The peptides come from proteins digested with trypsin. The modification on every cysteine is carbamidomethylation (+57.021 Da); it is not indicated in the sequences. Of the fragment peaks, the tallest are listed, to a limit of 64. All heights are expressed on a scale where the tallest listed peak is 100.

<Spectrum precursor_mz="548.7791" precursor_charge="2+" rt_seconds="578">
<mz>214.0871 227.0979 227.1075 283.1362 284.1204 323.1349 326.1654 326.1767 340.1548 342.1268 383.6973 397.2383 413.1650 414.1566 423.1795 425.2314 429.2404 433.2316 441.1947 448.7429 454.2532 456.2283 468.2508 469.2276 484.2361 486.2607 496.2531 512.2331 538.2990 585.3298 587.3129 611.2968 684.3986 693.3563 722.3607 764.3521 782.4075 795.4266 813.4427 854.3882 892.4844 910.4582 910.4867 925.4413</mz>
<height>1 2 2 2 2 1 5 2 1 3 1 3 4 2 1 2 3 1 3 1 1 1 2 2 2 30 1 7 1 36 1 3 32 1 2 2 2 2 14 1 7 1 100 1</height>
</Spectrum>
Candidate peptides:
1) ADPEVVGPNAK: almost certain, 99%
Mods: none; Molecular formula: C47H77N13O17; Precursor mass error: -11.3 ppm; Cleavages seen: 6 of 10; Cleavage: one end was not made by the enzyme; Residues whose order the peaks leave open: A1-D2, P8-K11
Annotated peaks: 910.4867 [y_9], 585.3298 [y_6], 684.3986 [y_7], 486.2607 [y_5], 813.4427 [y_8], 512.2331 [b_5], 892.4844 [y_9-H2O], 326.1654 [PEV internal], 413.1650 [b_4], 611.2968 [b_6], 429.2404 [y_4], 342.1268 [DPE internal], 441.1947 [DPEV internal], 469.2276 [y_5-NH3], 795.4266 [y_8-H2O], 484.2361 [a_5], 227.0979 [PE internal], 284.1204 [b_3], 283.1362 [PNA internal]